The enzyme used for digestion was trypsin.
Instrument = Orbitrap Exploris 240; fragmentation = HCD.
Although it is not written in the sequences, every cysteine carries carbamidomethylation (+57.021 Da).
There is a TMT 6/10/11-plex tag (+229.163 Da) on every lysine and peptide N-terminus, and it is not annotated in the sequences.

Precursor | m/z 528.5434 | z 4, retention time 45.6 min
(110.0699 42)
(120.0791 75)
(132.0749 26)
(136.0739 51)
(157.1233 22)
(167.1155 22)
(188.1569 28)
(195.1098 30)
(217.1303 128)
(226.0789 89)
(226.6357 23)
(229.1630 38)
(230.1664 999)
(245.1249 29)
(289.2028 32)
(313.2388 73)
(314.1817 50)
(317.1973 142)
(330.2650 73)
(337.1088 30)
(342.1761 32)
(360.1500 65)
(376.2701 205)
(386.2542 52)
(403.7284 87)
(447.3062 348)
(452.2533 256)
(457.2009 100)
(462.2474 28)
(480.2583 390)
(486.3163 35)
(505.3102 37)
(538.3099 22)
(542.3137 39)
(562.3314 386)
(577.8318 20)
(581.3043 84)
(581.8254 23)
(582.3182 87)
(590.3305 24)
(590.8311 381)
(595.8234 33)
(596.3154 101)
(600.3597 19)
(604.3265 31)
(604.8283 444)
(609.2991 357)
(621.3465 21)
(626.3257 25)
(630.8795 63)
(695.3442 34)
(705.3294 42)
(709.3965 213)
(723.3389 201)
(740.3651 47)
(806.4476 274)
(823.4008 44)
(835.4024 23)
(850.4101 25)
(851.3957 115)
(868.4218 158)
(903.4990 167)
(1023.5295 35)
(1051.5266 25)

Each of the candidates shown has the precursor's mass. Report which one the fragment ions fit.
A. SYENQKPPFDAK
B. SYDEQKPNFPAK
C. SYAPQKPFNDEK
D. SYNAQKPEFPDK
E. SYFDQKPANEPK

Answer A: SYENQKPPFDAK.

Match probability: 0.99
Fragment annotation: 376.2701: y1; 447.3062: y2; 562.3314: y3; 709.3965: y4; 806.4476: y5; 403.7284: y5²⁺; 903.4990: y6; 452.2533: y6²⁺; 630.8795: y7²⁺; 317.1973: b1; 480.2583: b2; 609.2991: b3; 723.3389: b4; 851.3957: b5; 604.8283: b6²⁺; 462.2474: b2-H2O; 705.3294: b4-H2O; 595.8234: b6-H2O²⁺; 596.3154: b6-NH3²⁺; 289.2028: a1; 581.3043: a3; 695.3442: a4; 823.4008: a5; 167.1155: PP-CO internal; 195.1098: PP internal; 217.1303: PF-CO internal; 245.1249: PF internal; 342.1761: PPF internal; 360.1500: PFD internal; 457.2009: PPFD internal; 486.3163: QK internal; 600.3597: NQK internal; 120.0791: F immonium; 136.0739: Y immonium; 230.1664: tag ion